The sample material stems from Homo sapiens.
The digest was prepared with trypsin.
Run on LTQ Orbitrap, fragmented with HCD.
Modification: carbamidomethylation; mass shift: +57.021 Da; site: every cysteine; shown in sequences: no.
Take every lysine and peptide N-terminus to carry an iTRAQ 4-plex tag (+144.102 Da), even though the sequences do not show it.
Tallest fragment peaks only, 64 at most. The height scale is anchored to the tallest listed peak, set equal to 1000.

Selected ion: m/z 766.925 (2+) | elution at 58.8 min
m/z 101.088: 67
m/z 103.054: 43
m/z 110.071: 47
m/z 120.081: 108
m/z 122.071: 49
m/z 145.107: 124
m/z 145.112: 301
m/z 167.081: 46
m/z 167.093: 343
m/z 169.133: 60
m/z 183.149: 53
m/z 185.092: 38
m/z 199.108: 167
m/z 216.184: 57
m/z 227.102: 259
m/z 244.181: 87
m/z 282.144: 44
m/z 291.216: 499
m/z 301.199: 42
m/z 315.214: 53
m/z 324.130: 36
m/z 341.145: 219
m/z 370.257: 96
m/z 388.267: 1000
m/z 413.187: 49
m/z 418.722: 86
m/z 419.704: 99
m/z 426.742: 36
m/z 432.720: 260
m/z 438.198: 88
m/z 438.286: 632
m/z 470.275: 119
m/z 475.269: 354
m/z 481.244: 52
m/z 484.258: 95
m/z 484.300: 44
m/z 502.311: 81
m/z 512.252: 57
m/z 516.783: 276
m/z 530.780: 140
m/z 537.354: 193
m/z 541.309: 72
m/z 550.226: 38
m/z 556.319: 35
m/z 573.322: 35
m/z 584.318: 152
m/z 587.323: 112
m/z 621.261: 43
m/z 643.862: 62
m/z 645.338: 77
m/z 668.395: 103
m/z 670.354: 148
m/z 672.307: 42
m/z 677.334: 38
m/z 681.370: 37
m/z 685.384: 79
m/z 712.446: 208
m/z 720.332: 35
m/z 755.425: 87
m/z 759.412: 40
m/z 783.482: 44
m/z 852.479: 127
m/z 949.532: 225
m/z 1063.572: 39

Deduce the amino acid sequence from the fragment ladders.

The precursor has m/z 766.925 and charge 2+, which gives a neutral mass of 1531.835 Da.

The y ions, taken from the C-terminus, build up from water plus a proton (19.018):
y1 291.216: +272.198 = K(+144.10)
y2 438.286: +147.070 = F
y3 537.354: +99.068 = V
y4 668.395: +131.041 = M
y5 755.425: +87.030 = S
y6 852.479: +97.054 = P
y7 949.532: +97.053 = P
y8 1063.572: +114.040 = N
Gap from the last y ion to MH+: 469.27 = a gap, not read here

Reading from the N-terminal end, the b series starts at a proton (1.007):
b1 244.181: +243.174 = V with the terminal +144.10
b3 470.275: +226.094 = a gap consistent with E + P
b4 584.318: +114.043 = N
b5 681.370: +97.052 = P

What the steps support is V[226.094 Da]NPPSMVFK; they leave the rest open.

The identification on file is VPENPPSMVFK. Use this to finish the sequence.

226.094: PE, 226.095 by calculation
Total: 1531.831 Da calculated, 1531.835 Da from the precursor.

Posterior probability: 0.99
Marked peaks:
120.081: imm F
216.184: a1
244.181: b1
282.144: PPS internal
291.216: y1
341.145: PEN internal
413.187: PPSM internal
426.742: y6++
438.198: PENP internal
438.286: y2
470.275: b3
475.269: y7++
512.252: PPSMV internal
537.354: y3
556.319: a4
584.318: b4
645.338: y10++
668.395: y4
681.370: b5
755.425: y5
852.479: y6
949.532: y7
1063.572: y8